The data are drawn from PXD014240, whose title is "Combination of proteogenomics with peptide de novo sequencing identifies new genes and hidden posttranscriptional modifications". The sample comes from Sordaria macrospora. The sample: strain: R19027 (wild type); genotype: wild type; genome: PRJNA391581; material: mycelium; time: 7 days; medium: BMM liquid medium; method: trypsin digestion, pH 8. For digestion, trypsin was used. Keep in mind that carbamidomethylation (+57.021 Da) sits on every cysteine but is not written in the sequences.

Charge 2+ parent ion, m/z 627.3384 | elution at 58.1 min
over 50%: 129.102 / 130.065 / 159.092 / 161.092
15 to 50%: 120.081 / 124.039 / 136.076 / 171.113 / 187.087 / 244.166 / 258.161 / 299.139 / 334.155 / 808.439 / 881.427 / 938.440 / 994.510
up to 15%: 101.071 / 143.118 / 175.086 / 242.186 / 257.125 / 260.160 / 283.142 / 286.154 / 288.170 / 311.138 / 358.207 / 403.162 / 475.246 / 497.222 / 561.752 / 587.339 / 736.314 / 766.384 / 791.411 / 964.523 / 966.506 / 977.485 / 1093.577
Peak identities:
immonium Q: 101.071
immonium F: 120.081
immonium Y: 136.076
int VA-28: 143.118
immonium W: 159.092
y2: 161.092
int VA: 171.113
b2: 242.186
int QQ: 257.125
int WV-28: 258.161
y3: 260.160
int YF-28: 283.142
int WV: 286.154
int YF: 311.138
int FW: 334.155
b6-17: 791.411
b6: 808.439
b7-17: 977.485
b7: 994.510
b8: 1093.577
Top hit: LKQQYFWVAA
Confidence: 0.70
Alternatives: none close